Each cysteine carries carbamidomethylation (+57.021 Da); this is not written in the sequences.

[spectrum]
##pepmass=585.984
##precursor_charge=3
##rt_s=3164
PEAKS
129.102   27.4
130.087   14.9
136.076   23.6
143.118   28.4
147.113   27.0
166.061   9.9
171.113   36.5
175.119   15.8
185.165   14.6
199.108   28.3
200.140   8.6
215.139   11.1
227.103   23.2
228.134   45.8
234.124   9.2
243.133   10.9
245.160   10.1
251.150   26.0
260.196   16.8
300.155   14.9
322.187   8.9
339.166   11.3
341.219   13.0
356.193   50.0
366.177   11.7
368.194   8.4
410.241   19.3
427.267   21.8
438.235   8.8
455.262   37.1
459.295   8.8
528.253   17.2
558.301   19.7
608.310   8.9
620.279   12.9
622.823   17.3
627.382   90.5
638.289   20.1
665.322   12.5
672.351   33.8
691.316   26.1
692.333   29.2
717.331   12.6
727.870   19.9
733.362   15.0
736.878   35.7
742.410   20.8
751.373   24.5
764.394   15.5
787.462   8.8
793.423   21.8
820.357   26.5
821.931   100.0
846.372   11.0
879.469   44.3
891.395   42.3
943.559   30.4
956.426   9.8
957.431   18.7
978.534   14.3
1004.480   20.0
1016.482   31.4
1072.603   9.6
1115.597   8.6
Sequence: IGLEVEHVHDPAAQLK [very strong, 99%]
Mods: none
Elemental formula: C78H126N22O24
Calculated monoisotopic mass: 1754.9315 Da
Intensity explained: 43%
Protein: Phenylalanine--tRNA ligase beta subunit (pheT, A0A9W6GSD9)
Measured neutral mass: 1754.930 Da
Assigned peaks: 129.102 -> y1-18, 130.087 -> y1-17, 143.118 -> a2, 147.113 -> y1, 171.113 -> b2, 260.196 -> y2, 300.155 -> int(GLE), 366.177 -> int(VEH), 368.194 -> int(PAAQ), 459.295 -> y4, 558.301 -> y10^2, 622.823 -> y11^2, 627.382 -> y6, 672.351 -> y12^2, 727.870 -> y13-18^2, 736.878 -> y13^2, 742.410 -> y7, 793.423 -> y14^2, 821.931 -> y15^2, 879.469 -> y8, 978.534 -> y9, 1115.597 -> y10

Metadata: The sample is from Methylocystis hydrogenophila. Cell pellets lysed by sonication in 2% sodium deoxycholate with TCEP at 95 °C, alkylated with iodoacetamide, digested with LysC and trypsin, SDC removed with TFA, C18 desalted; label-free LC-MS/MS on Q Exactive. Protease: trypsin. Instrument of acquisition: Q Exactive.